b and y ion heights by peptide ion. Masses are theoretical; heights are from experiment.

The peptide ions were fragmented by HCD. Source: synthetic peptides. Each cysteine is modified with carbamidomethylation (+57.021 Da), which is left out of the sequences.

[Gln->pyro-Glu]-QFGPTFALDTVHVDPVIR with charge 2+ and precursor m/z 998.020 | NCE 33
175.119	13 = y1
259.108	1 = b2
288.203	3 = y2
484.324	100 = y4
514.230	23 = b5
575.814	2 = y10²⁺
599.351	13 = y5
632.356	3 = y11²⁺
661.298	10 = b6
667.875	4 = y12²⁺
698.420	10 = y6
732.335	13 = b7
741.409	4 = y13²⁺
835.478	25 = y7
840.459	3 = y15²⁺
845.419	4 = b8
934.547	7 = y8
942.504	6 = y17²⁺
1035.595	13 = y9
1061.494	2 = b10
1150.621	17 = y10
1263.706	15 = y11
1297.621	3 = b12
1334.743	14 = y12
1396.690	2 = b13
1511.717	8 = b14
1582.859	1 = y14

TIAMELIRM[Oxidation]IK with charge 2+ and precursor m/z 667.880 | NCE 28
147.113	31 = y1
215.139	56 = b2
260.197	12 = y2
286.176	44 = b3
417.217	6 = b4
464.768	6 = b8²⁺
525.296	12 = y8²⁺
538.286	19 = b9²⁺
560.815	69 = y9²⁺
563.333	19 = y4
617.357	12 = y10²⁺
676.417	12 = y5
789.502	19 = y6
918.544	38 = y7
928.528	25 = b8
1049.585	25 = y8
1075.564	12 = b9
1120.622	100 = y9
1188.648	12 = b10

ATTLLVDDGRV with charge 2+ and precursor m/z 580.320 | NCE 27
173.092	10 = b2
274.140	11 = b3
331.209	14 = y3
387.224	27 = b4
443.753	3 = y8²⁺
446.236	14 = y4
494.277	5 = y9²⁺
500.308	13 = b5
521.780	1 = b10²⁺
561.263	55 = y5
599.376	3 = b6
660.331	100 = y6
773.415	78 = y7
886.499	18 = y8
987.547	14 = y9

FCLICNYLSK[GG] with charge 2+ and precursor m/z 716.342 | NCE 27
261.156	47 = y1
308.106	78 = b2
348.188	100 = y2
421.190	49 = b3
461.272	24 = y3
534.274	9 = b4
624.335	10 = y4
642.807	6 = y9²⁺
694.305	4 = b5
738.378	12 = y5
808.348	3 = b6
898.409	50 = y6
971.411	9 = b7
1011.493	39 = y7
1084.495	9 = b8
1124.577	51 = y8
1171.527	4 = b9
1284.608	4 = y9

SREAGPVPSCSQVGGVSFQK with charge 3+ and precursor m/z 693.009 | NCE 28
147.113	3 = y1
275.171	3 = y2
299.651	8 = b6²⁺
349.185	3 = b7²⁺
397.711	2 = b8²⁺
422.240	4 = y3
444.220	2 = b4
501.242	10 = b5
509.272	12 = y4
521.243	2 = b10²⁺
564.759	2 = b11²⁺
598.294	2 = b6
598.790	2 = y11²⁺
608.340	2 = y5
628.788	10 = b12²⁺
665.362	7 = y6
678.322	9 = b13²⁺
690.832	47 = y13²⁺
697.363	100 = b7
706.833	2 = b14²⁺
722.383	57 = y7
735.344	1 = b15²⁺
821.452	23 = y8
881.448	6 = b9
949.510	5 = y9
995.494	4 = y19²⁺
1036.542	9 = y10
1041.478	3 = b10
1128.510	3 = b11
1196.573	3 = y11
1256.569	3 = b12
1283.605	3 = y12
1380.658	5 = y13